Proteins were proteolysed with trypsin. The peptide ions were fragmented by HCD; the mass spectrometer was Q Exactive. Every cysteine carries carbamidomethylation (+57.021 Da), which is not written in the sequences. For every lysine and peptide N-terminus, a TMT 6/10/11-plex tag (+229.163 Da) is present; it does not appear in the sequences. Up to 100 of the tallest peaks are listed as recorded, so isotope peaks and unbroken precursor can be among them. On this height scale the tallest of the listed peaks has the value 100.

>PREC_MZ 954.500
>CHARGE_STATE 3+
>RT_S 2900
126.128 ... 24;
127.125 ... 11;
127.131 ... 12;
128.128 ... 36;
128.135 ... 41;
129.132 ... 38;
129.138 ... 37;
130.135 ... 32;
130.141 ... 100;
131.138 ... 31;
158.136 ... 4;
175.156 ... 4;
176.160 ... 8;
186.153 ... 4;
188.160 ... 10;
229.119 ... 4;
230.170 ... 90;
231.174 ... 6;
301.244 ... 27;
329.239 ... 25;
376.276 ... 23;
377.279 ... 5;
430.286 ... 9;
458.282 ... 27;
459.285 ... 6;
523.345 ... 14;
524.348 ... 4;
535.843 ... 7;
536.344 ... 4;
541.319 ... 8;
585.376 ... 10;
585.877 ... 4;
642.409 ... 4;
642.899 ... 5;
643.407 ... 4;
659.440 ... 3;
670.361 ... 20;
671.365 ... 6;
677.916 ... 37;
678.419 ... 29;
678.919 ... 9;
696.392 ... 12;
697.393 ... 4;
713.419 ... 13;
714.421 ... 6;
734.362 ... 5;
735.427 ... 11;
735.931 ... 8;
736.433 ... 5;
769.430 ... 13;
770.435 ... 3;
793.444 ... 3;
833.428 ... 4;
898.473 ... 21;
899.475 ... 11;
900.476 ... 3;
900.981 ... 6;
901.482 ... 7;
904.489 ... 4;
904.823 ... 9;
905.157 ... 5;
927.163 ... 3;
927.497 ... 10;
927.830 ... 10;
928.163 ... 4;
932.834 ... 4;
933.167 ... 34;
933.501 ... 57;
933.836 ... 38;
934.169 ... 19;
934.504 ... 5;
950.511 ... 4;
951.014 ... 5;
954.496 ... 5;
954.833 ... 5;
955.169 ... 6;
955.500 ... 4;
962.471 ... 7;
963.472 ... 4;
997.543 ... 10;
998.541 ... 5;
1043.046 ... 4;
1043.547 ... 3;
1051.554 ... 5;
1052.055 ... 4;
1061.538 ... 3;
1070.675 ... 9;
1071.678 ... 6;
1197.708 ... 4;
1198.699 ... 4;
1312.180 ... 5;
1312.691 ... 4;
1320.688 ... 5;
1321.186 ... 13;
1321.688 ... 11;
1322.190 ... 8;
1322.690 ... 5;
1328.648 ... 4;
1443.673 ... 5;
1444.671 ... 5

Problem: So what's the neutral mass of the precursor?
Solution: By the relation M = (m/z − 1.00728) × 3, M is 2860.478 Da.

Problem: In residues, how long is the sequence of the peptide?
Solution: The peptide has 18 residues.

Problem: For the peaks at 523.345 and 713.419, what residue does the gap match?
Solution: Measured gap 190.074 versus residue mass 190.074: a match to tryptophan (W) with oxidation to kynurenine.

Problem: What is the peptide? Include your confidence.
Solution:
- VEM[+15.9949]EVEVSEDDANVKW[+3.9949]FK, 90%

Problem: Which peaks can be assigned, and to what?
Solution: 126.128 -> reporter ion, 127.125 -> reporter ion, 127.131 -> reporter ion, 128.128 -> reporter ion, 128.135 -> reporter ion, 129.132 -> reporter ion, 129.138 -> reporter ion, 130.135 -> reporter ion, 130.141 -> reporter ion, 131.138 -> reporter ion, 229.119 -> int. EV, 230.170 -> whole tag, 231.174 -> whole tag iso1, 301.244 -> a1+, 329.239 -> b1+, 376.276 -> y1+, 377.279 -> y1+ iso1, 430.286 -> a2+, 458.282 -> b2+, 459.285 -> b2+ iso1, 523.345 -> y2+, 524.348 -> y2+ iso1, 535.843 -> y4++, 536.344 -> y4++ iso1, 541.319 -> b3-CH4SO+, 585.376 -> y5++, 585.877 -> y5++ iso1, 670.361 -> b4-CH4SO+, 671.365 -> b4-CH4SO+ iso1, 677.916 -> y7++, 678.419 -> y7++ iso1, 678.919 -> y7++ iso2, 696.392 -> y3-NH3+, 697.393 -> y3-NH3+ iso1, 713.419 -> y3+, 714.421 -> y3+ iso1, 734.362 -> b4+, 735.427 -> y8++, 735.931 -> y8++ iso1, 736.433 -> y8++ iso2, 769.430 -> b5-CH4SO+, 770.435 -> b5-CH4SO+ iso1, 833.428 -> b5+, 898.473 -> b6-CH4SO+, 899.475 -> b6-CH4SO+ iso1, 900.476 -> b6-CH4SO+ iso2, 900.981 -> y11++, 901.482 -> y11++ iso1, 933.167 -> prec-CH4SO+++, 933.501 -> prec-CH4SO+++ iso1, 933.836 -> prec-CH4SO+++ iso2, 934.169 -> prec-CH4SO+++ iso3, 950.511 -> y12++, 951.014 -> y12++ iso1, 954.496 -> prec+++, 954.833 -> prec+++ iso1, 955.169 -> prec+++ iso2, 955.500 -> prec+++ iso3, 962.471 -> b6+, 963.472 -> b6+ iso1, 997.543 -> b7-CH4SO+, 998.541 -> b7-CH4SO+ iso1, 1061.538 -> b7+, 1070.675 -> y4+, 1071.678 -> y4+ iso1, 1328.648 -> b10-CH4SO+, 1443.673 -> b11-CH4SO+, 1444.671 -> b11-CH4SO+ iso1